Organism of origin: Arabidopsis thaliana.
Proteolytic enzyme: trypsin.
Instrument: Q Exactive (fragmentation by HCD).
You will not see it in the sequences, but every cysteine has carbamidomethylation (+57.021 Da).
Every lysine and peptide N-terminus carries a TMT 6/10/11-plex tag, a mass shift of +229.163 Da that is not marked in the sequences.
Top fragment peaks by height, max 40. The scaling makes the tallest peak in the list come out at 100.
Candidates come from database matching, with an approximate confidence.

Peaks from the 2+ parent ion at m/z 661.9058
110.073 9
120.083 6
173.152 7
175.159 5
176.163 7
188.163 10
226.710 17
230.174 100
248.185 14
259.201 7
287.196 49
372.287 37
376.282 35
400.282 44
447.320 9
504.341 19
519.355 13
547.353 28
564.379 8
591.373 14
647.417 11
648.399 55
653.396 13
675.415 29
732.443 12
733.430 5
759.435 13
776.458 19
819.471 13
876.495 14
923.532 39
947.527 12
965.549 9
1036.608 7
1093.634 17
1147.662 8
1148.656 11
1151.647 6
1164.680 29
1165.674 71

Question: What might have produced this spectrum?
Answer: GIFQGSGAK
Chance of being right: 99%

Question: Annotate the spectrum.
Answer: 120.083 imm. F, 230.174 cleaved tag, 259.201 a1, 287.196 b1, 372.287 a2, 376.282 y1, 400.282 b2, 447.320 y2, 504.341 y3, 519.355 a3, 547.353 b3, 591.373 y4, 647.417 a4, 648.399 y5, 653.396 parent-17^2, 675.415 b4, 732.443 b5, 759.435 y6-17, 776.458 y6, 819.471 b6, 876.495 b7, 923.532 y7, 947.527 b8, 1036.608 y8

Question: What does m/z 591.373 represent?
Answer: The peak at m/z 591.373 belongs to y4, i.e. the last 4 residues (SGAK), charge 1+.

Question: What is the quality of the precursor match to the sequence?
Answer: The error is +15.9 ppm relative to the theoretical m/z of 661.8953.

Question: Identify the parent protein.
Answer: Beta-amylase 3, chloroplastic (BAM3, O23553), residues 359 to 367; the same sequence is also encoded elsewhere (other genes: 1).

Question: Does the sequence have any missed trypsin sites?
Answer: Missed cleavages: none.